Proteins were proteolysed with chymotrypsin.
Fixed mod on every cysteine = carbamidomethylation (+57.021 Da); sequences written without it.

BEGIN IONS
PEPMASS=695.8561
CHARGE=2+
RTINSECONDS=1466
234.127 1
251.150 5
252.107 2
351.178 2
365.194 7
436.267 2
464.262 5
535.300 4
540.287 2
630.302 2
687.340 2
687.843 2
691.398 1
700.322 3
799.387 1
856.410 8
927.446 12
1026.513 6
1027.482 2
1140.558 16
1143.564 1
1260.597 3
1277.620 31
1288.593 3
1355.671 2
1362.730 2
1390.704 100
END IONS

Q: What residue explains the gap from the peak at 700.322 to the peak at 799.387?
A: That is a gap of 99.065, so it matches valine (V) (residue mass 99.068).

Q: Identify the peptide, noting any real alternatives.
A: IHNVAGVCHRDL (prob. 0.99)

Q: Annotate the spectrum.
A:
251.150	b2+
351.178	int HNV
365.194	b3+
436.267	a4+
464.262	b4+
535.300	b5+
540.287	y4+
630.302	b11++
687.340	prec-NH3++
687.843	prec-NH3++ isotope
691.398	b7+
700.322	y5+
799.387	y6+
856.410	y7+
927.446	y8+
1026.513	y9+
1140.558	y10+
1260.597	y11-NH3+
1277.620	y11+
1390.704	prec+